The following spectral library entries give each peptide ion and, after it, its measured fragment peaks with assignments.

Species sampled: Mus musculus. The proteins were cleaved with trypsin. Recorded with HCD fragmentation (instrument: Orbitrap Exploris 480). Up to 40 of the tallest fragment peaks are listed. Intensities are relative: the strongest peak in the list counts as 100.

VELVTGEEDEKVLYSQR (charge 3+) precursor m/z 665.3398
175.12;13.77% [y1]  183.15;9.64%  185.16;10.64%  201.12;38.33% [a2]
213.16;12.04%  216.10;32.03%  226.08;13.76%  229.12;58.89% [b2]
230.13;12.09%  241.09;8.82%  244.09;65.14%  258.12;14.15%
342.21;15.67% [b3]  375.22;7.51%  391.16;37.26%  470.28;25.20%
543.32;15.65%  543.81;11.44%  553.27;15.91% [y4]  565.33;9.66%
648.34;8.65% [y5-18]  713.46;33.72%  726.86;16.17% [y12^2]  737.37;11.44%
744.39;10.47%  765.43;18.64% [y6]  777.37;59.23% [y13^2]  793.45;9.48%
826.91;17.54% [y14^2]  883.44;27.17% [y15^2]  893.52;14.12% [y7]  939.55;100.00%
948.98;10.11%  959.50;24.19%  1086.62;19.03%  1087.60;11.88%
1139.57;9.76%  1266.64;9.53% [y10]  1553.75;12.46% [y13]
ID confidence: firm